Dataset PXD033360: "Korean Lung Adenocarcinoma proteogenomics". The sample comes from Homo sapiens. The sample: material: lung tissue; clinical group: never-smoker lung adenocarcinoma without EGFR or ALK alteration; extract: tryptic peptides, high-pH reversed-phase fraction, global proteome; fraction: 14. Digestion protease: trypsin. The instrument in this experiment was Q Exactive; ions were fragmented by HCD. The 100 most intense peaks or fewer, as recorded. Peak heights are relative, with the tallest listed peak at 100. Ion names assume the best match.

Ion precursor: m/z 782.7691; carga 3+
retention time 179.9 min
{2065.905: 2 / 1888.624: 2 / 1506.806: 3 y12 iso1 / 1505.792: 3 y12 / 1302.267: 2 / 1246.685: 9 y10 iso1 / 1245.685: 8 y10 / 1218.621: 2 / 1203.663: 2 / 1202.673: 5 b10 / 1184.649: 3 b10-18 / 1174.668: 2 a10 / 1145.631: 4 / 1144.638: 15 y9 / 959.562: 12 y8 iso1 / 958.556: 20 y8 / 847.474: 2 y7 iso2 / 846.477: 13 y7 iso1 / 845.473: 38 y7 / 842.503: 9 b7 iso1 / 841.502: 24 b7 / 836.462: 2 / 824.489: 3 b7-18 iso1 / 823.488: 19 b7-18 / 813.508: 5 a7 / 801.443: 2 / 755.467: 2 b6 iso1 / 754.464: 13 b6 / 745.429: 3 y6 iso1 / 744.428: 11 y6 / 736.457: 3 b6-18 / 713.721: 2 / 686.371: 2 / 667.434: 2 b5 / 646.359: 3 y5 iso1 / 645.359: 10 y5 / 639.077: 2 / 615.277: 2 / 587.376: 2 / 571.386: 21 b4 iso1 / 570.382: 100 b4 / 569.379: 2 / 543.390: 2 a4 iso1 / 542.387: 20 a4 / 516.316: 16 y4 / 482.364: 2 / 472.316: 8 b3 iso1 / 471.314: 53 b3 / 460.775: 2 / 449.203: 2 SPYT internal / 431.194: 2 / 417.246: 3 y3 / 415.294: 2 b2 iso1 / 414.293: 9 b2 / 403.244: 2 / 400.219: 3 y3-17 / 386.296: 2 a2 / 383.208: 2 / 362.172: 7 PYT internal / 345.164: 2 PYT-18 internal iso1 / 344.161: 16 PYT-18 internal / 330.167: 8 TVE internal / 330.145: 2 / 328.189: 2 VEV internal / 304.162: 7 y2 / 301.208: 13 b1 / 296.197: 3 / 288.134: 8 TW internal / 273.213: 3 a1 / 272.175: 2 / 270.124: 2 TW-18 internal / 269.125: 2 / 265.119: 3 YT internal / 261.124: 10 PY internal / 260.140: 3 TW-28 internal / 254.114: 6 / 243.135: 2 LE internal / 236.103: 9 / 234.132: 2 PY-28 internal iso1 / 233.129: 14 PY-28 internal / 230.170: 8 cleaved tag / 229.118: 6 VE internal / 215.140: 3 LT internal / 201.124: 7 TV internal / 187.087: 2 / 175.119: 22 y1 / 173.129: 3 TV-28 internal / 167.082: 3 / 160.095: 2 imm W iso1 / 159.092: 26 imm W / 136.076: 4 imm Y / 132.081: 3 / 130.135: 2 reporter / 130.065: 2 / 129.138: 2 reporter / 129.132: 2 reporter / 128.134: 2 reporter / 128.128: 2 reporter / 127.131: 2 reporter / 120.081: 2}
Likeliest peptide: [TMT6plex]-ALGVPSSPYTWLTVEVLER [confident, 99%]
PTMs: a TMT 6/10/11-plex tag on the N-terminus
Precursor error: +0.9 ppm
Backbone bonds with an ion: 17 of 18
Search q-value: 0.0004
Source protein: Spectrin alpha chain, erythrocytic 1 (SPTA1, P02549)
Species: Homo sapiens